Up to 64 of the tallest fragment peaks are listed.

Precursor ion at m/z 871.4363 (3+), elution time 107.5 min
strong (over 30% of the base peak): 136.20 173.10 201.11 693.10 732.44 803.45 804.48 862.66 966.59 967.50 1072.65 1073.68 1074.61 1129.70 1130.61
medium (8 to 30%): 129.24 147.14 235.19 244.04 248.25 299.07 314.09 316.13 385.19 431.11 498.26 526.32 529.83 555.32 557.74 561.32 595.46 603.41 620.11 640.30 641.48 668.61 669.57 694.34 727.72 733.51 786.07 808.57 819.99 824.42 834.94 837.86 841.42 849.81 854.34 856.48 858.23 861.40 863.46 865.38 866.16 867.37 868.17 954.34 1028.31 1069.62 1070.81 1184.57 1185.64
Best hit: SLDDLFVHTLQDVYYAENQITK
Reliability: near certain, 99%
Molecular formula: C118H178N28O39
Monoisotopic mass: 2611.2806 Da
Precursor mass error: +2.5 ppm
Matched intensity: 44%
Backbone bonds with an ion: 11 of 21
From protein: Ferritin-like domain-containing protein (BK022_08380, A0A1S1P6T4)
Position in protein: 10-31
Precursor neutral mass: 2611.287 Da
Peaks accounted for: 136.20 imm(Y) | 147.14 y1 | 173.10 a2 | 201.11 b2 | 248.25 y2 | 316.13 b3 | 431.11 b4 | 526.32 b5-H2O | 603.41 y5 | 693.10 b12 2+ | 732.44 y6 | 733.51 y6 iso1 | 803.45 y7 | 804.48 y7 iso1 | 966.59 y8 | 967.50 y8 iso1 | 1129.70 y9

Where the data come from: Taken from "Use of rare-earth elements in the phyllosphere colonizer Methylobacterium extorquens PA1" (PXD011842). The analysed material came from Methylorubrum extorquens PA1. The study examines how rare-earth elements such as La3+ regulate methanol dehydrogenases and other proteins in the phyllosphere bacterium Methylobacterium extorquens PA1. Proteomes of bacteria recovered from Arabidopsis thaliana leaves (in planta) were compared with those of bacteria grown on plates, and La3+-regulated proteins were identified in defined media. Sample conditions: strain: PA1; material: bacterial cells. The protein sample was treated with trypsin for digestion. Spectra were acquired by HCD fragmentation; the instrument was Orbitrap Fusion. Fragments were measured at unit resolution, so match them within 0.5 m/z.